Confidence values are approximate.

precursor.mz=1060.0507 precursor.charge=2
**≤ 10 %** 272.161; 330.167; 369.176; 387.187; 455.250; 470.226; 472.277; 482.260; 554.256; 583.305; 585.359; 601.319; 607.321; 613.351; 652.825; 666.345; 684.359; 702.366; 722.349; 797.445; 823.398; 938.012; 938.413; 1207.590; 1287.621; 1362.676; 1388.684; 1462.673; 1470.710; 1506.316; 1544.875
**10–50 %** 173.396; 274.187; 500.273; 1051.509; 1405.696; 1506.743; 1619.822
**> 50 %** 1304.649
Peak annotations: 274.187 = y2 +VR | 607.321 = y5 +FAD | 722.349 = y6 +D | 823.398 = y7 +T | 938.413 = y8 +N[Deamidated] | 1051.509 = y9 +I | 1207.590 = y11 +GV | 1304.649 = y12 +P | 652.825 = y12²⁺ | 1405.696 = y13 +T | 1506.743 = y14 +T | 1619.822 = y15 +I | 272.161 = b3 +GIT | 387.187 = b4 +D | 500.273 = b5 +L | 613.351 = b6 +I | 1287.621 = y12-NH3 | 1388.684 = y13-NH3 | 369.176 = b4-H2O | 482.260 = b5-H2O | 797.445 = b8-H2O | 472.277 = a5 | 585.359 = a6 | 330.167 = int. ITD | 583.305 = int. PGVIN[Deamidated]T
Call: GITDLITTPGVIN[Deamidated]TDFADVR
Certainty: secure
Competing matches: none close
Modified residues: deamidation on N13 | Mass error: +1.1 ppm | Share of listed intensity explained: 81% | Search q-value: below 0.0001 | Neutral mass: 2118.087 Da | Stretches of unproven order: G1-T3, G10-V11, F16-D18, V19-R20

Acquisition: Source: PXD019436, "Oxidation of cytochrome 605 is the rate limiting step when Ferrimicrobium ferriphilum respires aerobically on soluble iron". Organism of origin: Ferrimicrobium acidiphilum DSM 19497. Sample conditions: run type: fraction series; strain: DSM 19497; material: cells; fraction: basic reverse phase fraction 11. Proteins were cut into peptides with trypsin. MS/MS on Orbitrap Fusion, fragmentation by HCD.